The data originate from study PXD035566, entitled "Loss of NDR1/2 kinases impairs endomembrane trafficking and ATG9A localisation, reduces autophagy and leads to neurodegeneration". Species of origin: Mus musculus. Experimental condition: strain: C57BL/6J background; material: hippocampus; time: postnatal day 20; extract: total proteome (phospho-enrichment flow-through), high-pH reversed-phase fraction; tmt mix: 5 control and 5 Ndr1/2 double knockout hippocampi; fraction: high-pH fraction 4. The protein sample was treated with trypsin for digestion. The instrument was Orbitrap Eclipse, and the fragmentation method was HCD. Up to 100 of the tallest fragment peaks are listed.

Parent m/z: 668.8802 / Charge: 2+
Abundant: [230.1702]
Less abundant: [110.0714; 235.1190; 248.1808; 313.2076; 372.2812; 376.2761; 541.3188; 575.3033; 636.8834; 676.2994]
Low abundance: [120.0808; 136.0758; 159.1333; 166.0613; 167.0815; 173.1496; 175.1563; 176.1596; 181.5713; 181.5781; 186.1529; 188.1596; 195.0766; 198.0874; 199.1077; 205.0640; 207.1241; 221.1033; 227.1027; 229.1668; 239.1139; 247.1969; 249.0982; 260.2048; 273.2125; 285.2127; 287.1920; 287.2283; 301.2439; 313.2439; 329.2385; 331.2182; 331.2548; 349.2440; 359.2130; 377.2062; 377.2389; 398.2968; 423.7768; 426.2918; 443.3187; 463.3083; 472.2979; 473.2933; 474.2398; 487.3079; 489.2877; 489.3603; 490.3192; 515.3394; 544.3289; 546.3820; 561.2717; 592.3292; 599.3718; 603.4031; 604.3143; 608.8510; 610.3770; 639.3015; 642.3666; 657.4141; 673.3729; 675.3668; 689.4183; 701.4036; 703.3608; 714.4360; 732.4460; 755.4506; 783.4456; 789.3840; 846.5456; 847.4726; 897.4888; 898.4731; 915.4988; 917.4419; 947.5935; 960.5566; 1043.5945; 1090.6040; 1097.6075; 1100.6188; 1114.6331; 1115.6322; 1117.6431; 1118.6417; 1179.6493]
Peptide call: (+229.16)-M(+15.99)IDELNK(+229.16) - good
Modified residues: a TMT 6/10/11-plex tag on the N-terminus, oxidation on M1 and a TMT 6/10/11-plex tag on K7 | Monoisotopic mass: 1335.7474 Da | Mass error: -1.1 ppm | Explained intensity: 36% | Bond coverage: 6 of 6 | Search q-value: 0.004 | Residues whose order the peaks leave open: none
Matched peaks:
  230.17 intact tag
  376.28 y1
  377.21 b1
  426.29 b2-CH4SO
  473.29 y2-NH3
  490.32 y2
  541.32 b3-CH4SO
  603.40 y3
  636.88 prec-CH4SO²⁺
  714.44 y4-H2O
  732.45 y4
  783.45 b5-CH4SO
  847.47 y5
  897.49 b6-CH4SO
  960.56 y6